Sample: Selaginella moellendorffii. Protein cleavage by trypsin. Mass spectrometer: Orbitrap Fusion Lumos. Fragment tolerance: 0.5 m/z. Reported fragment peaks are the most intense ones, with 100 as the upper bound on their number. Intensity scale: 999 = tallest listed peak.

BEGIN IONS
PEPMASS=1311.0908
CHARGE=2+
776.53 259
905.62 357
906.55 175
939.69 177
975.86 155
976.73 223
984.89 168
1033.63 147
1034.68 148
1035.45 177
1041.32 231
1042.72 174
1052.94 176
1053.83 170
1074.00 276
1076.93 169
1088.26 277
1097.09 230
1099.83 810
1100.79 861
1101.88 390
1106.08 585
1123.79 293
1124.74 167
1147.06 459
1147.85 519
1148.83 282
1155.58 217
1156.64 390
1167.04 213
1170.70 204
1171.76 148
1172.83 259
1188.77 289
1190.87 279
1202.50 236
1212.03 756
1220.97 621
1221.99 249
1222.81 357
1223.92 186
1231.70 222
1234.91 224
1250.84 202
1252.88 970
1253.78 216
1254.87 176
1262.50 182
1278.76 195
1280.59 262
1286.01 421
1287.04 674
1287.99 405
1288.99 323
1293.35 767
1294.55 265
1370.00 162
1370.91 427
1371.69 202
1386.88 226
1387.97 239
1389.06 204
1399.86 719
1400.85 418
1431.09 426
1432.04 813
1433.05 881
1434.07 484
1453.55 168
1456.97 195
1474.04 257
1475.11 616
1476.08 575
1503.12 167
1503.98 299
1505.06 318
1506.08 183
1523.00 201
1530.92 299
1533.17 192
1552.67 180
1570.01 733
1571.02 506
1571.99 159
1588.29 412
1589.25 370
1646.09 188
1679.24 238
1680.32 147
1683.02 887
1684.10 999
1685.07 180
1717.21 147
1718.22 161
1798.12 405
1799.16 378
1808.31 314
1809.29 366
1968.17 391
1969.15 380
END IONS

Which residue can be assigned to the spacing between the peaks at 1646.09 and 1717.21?
Difference 71.12, in line with alanine (A) (residue mass 71.04).

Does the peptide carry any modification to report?
Yes, list oxidation on M10.

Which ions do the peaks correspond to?
939.69: y8
1052.94: y9
1222.81: y11
1370.00: y12
1646.09: y14
1717.21: y15
776.53: b7
905.62: b8
976.73: b9
1123.79: b10
1252.88: b11
1399.86: b12
1456.97: b13
1570.01: b14
1683.02: b15
1798.12: b16
1968.17: b18
1220.97: b22 2+
1034.68: y9-H2O
906.55: b8 isotope
1124.74: b10 isotope
1223.92: y11 isotope
1253.78: b11 isotope
1400.85: b12 isotope
1571.02: b14 isotope
1684.10: b15 isotope
1718.22: y15 isotope
1799.16: b16 isotope
1969.15: b18 isotope

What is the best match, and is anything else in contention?
DHFFSAAEAM(ox)EFGLIDGLLETEY, probability 0.99

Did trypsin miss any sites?
No, none.

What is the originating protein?
ATP-dependent Clp protease proteolytic subunit (SELMODRAFT_130729, D8T2X2), residues 181 to 203 (other genes whose proteins hold it: 1).

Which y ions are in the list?
y8, y9, y11, y12, y14 and y15.

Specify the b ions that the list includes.
b7, b8, b9, b10, b11, b12, b13, b14, b15, b16, b18 and b22.